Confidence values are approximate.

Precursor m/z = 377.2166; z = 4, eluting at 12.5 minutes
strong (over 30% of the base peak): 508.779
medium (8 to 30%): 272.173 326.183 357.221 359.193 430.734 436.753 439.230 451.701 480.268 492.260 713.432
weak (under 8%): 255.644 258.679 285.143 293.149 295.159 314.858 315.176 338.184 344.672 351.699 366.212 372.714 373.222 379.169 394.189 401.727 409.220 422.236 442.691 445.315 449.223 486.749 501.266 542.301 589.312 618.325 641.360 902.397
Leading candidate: QLANHPLTDAGIKK [50%] / none of these [50%]
Assigned peaks:
y5^2+ 258.68
y9^3+ 314.86
parent-H2O^4+ 372.71
b4-H2O 409.22
y12^3+ 422.24
y4 445.32
b9-H2O^2+ 486.75

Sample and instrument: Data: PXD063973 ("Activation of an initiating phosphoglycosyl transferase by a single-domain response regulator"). This sample is of Myxococcus xanthus DK 1622 origin. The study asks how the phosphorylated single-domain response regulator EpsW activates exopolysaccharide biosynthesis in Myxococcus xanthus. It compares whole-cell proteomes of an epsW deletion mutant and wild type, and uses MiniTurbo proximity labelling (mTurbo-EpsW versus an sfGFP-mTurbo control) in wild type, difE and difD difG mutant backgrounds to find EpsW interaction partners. Sample conditions: strain: DK1622 background; material: cells. Protein cleavage by trypsin. Fragmentation by HCD; spectra measured on Orbitrap Exploris 480.